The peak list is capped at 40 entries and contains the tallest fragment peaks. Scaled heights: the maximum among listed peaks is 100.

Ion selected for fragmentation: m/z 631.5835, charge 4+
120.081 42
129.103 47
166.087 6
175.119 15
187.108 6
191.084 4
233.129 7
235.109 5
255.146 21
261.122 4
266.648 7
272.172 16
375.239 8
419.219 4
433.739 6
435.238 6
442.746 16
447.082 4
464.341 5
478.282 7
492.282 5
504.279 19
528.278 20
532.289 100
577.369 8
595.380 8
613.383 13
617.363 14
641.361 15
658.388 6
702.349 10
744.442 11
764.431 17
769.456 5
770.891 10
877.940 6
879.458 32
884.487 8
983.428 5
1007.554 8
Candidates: {"LREEIKDVSMSDLKDFLESIR": "99%"}
Mods: none
Elemental formula: C109H183N29O37S
Calculated monoisotopic mass: 2522.3050 Da
Mass error: -0.1 ppm
Intensity explained: 47%
Cleavages seen: 13 of 20
Protein match: Exocyst complex component 6B (EXOC6B, Q9Y2D4)
Species: Homo sapiens
Residues whose order the peaks leave open: L1-E4, S9-D12, S19-I20
Peaks accounted for:
120.081 immonium F
175.119 y1
187.108 VS internal
375.239 y3
433.739 b7-H2O++
442.746 b7++
492.282 b8++
504.279 y4
528.278 b4
617.363 y5
641.361 b5
702.349 b12++
764.431 y6
769.456 b6
770.891 y13++
877.940 y15++
879.458 y7
884.487 b7
1007.554 y8

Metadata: This sample is of Homo sapiens origin. Conditions of this sample: material: kidney tissue; method: LC-MS/MS, Q Exactive HF. enzyme=trypsin. Spectra were acquired by HCD fragmentation.